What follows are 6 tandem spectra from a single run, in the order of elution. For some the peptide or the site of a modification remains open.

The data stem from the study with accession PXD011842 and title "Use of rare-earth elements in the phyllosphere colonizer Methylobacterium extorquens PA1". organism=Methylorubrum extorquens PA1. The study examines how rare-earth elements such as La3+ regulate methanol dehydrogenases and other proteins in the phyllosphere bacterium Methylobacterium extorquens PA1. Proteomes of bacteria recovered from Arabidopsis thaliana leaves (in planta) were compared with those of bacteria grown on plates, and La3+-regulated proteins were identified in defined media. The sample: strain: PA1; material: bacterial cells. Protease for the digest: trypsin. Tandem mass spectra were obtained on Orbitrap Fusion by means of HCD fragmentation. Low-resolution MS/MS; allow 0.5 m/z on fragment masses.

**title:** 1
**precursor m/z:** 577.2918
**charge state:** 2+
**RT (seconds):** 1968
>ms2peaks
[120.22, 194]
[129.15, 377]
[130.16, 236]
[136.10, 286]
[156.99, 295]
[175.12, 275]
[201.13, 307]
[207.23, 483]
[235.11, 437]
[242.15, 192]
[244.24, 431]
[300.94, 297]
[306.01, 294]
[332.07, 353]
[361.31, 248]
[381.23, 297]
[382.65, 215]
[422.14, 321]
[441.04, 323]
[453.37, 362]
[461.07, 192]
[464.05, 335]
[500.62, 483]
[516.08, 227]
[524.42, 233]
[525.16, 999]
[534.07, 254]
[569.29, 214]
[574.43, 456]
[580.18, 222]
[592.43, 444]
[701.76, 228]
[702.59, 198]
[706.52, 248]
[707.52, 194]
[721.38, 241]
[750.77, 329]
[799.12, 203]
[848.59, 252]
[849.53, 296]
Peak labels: 175.12 y(1) +R | 464.05 y(4) +AFA | 592.43 y(6) +GA | 706.52 y(7) +N | 848.59 y(9) +AA | 235.11 b(2) +AY | 306.01 b(3) +A | 156.99 y(1)-H2O | 207.23 a(2) | 120.22 immonium F | 136.10 immonium Y
Likeliest peptide: AYAAANGAAFAR [85%] / another sequence or form [15%]
Theoretical neutral mass: 1152.5676 Da; Bond coverage: 6 of 11

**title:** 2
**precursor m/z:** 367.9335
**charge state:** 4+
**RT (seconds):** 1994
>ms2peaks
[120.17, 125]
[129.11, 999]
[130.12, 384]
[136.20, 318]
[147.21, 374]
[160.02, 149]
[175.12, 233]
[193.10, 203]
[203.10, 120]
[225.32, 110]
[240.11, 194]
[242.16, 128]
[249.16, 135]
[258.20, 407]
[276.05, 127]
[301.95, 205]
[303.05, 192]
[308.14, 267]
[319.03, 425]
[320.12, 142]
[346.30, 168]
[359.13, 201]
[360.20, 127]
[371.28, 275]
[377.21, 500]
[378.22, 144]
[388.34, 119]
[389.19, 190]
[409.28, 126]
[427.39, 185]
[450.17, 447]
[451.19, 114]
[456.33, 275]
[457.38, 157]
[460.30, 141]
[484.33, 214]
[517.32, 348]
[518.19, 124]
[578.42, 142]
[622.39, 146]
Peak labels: no assignments
Likeliest peptide: unknown

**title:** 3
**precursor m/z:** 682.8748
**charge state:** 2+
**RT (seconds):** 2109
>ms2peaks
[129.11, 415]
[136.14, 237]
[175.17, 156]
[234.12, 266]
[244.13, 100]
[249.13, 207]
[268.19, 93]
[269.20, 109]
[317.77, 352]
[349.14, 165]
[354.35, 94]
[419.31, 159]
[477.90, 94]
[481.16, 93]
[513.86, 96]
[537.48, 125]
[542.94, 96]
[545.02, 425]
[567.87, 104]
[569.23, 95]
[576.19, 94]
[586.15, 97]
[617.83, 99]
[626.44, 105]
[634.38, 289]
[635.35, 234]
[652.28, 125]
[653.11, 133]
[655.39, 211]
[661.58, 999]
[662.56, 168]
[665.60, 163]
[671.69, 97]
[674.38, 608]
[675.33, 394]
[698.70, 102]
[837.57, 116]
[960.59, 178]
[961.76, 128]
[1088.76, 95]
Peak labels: 234.12 y(2) +SK | 349.14 y(3) +D | 674.38 y(6) +VLI | 960.59 y(9) +DGN | 1088.76 y(10) +K | 545.02 y(10)++ | 626.44 y(11)++ +Y | 129.11 y(1)-H2O | 249.13 a(2) | 136.14 immonium Y | 961.76 y(9) 13C
Likeliest peptide: LYKDGNVLIDSK [80%] / another sequence or form [20%]

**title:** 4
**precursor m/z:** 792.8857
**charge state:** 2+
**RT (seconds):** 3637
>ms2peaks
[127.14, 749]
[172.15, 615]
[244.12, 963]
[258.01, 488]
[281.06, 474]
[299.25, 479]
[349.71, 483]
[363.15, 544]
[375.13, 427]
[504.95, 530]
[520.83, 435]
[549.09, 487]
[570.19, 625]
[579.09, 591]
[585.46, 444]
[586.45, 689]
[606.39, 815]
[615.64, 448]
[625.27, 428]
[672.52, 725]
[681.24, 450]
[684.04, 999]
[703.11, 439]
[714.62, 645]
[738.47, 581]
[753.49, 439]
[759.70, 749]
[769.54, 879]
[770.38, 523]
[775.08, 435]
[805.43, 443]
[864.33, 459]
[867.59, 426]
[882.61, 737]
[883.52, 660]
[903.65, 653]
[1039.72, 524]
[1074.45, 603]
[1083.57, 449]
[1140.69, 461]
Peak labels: no assignments
Likeliest peptide: unknown

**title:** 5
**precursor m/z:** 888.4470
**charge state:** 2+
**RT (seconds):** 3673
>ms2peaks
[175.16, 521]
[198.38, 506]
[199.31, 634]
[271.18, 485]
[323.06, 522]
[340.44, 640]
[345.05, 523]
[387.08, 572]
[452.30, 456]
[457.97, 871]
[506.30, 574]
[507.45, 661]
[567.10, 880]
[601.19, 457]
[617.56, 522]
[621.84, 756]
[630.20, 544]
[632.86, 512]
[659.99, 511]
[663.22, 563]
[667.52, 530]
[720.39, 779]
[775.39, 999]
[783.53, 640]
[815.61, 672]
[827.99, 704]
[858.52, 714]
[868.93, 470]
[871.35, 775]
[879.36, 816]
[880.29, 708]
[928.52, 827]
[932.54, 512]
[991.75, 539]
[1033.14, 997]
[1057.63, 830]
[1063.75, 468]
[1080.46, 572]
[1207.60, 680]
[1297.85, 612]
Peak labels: no assignments
Likeliest peptide: unidentified

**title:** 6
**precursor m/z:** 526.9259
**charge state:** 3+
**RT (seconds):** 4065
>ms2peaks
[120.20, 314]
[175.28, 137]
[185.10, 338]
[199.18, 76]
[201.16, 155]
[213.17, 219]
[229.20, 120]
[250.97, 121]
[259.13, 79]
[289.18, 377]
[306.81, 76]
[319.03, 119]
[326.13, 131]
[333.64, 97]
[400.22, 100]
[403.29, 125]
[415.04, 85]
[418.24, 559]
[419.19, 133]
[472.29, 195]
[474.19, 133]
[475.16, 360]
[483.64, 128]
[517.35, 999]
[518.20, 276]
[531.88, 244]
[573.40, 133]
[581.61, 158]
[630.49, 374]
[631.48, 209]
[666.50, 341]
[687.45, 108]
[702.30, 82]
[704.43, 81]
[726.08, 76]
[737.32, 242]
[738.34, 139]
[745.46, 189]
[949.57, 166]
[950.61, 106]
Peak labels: no assignments
Likeliest peptide: no confident match